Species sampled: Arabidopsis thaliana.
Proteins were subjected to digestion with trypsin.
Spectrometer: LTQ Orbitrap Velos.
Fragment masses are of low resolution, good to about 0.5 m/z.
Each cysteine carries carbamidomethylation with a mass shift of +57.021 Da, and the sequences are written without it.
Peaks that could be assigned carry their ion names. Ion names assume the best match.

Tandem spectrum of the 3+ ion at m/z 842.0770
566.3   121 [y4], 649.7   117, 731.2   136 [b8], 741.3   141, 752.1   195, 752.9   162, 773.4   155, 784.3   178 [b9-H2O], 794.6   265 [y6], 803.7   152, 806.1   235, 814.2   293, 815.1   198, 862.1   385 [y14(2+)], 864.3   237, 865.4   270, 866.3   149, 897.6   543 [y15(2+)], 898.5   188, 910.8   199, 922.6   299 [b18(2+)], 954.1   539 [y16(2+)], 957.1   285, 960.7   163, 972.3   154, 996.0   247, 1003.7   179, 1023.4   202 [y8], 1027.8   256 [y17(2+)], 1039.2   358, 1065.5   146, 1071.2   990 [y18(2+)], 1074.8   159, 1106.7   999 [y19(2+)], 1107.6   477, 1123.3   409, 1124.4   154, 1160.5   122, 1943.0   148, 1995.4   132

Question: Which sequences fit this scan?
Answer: AAGLASM[Oxidation]IAAM[Oxidation]RPDIDNIDEYVR (confident)

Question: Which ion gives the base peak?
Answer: What appears at m/z 1106.7 is y19(2+), namely the last 19 residues (ASMIAAMRPDIDNIDEYVR), charge 2+.

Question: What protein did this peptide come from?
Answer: (thale cress) hypothetical protein (AN1_LOCUS26742, A0A654GF01), residues 568 to 590; it is shared, with other genes numbering 2.